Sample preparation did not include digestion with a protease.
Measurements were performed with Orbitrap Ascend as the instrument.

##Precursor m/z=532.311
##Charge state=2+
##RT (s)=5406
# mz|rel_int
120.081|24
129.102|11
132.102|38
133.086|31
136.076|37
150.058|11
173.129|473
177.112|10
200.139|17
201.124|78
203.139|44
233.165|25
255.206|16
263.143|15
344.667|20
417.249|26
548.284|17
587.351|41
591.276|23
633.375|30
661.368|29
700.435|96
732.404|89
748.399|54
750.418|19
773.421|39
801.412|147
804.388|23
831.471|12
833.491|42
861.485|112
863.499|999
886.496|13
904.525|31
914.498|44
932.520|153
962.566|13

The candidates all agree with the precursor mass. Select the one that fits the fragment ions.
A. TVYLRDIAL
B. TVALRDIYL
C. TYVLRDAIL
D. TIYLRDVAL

Option A: TVYLRDIAL. Matches among the b and y ions: 11 for A, 5 for B, 7 for C and 5 for D.

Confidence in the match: very strong
Peaks accounted for: 132.102 y1, 136.076 imm. Y, 173.129 a2, 201.124 b2, 203.139 y2, 548.284 internal YLRD, 587.351 y5, 633.375 b5, 700.435 y6, 748.399 b6, 833.491 a7, 861.485 b7, 863.499 y7, 904.525 a8, 932.520 b8, 962.566 y8